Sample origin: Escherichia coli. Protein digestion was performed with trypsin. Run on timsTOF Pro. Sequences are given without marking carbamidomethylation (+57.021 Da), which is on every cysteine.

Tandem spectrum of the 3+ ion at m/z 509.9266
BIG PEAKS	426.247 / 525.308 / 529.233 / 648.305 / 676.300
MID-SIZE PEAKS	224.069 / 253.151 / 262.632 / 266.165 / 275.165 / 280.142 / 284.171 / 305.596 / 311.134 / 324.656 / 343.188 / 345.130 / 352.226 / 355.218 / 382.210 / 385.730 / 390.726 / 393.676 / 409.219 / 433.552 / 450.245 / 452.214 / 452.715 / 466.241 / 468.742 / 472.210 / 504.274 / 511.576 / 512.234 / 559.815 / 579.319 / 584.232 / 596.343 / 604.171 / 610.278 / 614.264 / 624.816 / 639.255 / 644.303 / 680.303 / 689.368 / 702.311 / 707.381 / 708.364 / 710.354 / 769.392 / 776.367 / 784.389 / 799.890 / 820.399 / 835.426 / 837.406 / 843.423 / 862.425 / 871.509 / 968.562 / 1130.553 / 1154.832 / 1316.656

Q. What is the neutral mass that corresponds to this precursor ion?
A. It is 1526.758 Da, since (m/z − 1.00728) × 3 gives that value.

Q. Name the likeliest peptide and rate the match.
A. ERGEGFQQAVAAHK - 0.99

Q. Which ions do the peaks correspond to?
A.
284.171,y2
393.676,b7-H2O(2+)
409.219,y4-NH3
426.247,y4
472.210,b4
525.308,y5
529.233,b5
579.319,y6-NH3
596.343,y6
648.305,a6
676.300,b6
707.381,y7-NH3
835.426,y8-NH3

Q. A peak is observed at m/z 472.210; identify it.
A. m/z 472.210, ion b4, the first 4 residues (ERGE), charge 1+.